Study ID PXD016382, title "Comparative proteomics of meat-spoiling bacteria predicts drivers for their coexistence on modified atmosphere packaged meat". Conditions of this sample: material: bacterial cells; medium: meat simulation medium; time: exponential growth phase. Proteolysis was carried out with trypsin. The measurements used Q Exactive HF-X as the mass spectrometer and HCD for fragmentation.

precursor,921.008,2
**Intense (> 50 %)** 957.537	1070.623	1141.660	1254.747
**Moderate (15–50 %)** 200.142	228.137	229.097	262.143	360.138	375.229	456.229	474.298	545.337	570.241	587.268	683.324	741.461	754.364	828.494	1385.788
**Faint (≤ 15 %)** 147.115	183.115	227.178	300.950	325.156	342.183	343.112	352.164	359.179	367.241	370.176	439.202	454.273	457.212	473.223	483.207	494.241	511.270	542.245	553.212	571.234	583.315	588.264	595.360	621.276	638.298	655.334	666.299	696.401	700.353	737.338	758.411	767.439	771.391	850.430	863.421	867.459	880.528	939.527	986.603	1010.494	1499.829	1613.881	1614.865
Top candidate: NLNNMLALESPVAVIDK
Confidence: almost certain, 99%
Chemical formula: C80H137N21O26S | Theoretical neutral mass: 1839.9764 Da | Cleavages seen: 14 of 16 | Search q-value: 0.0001 | Observed mass: 1840.001 Da | Stretches of unproven order: N1-L2, P11-V12
Identified fragments: 147.115 -> y1 | 262.143 -> y2 | 375.229 -> y3 | 474.298 -> y4 | 545.337 -> y5 | 741.461 -> y7 | 828.494 -> y8 | 957.537 -> y9 | 1070.623 -> y10 | 1141.660 -> y11 | 1254.747 -> y12 | 1385.788 -> y13 | 1499.829 -> y14 | 1613.881 -> y15 | 228.137 -> b2 | 342.183 -> b3 | 456.229 -> b4 | 587.268 -> b5 | 700.353 -> b6 | 771.391 -> b7 | 939.527 -> y9-H2O | 325.156 -> b3-NH3 | 439.202 -> b4-NH3 | 570.241 -> b5-NH3 | 683.324 -> b6-NH3 | 754.364 -> b7-NH3 | 867.459 -> b8-NH3 | 200.142 -> a2 | 229.097 -> internal NN | 359.179 -> internal NML | 360.138 -> internal NNM | 367.241 -> internal PVAV | 473.223 -> internal LNNM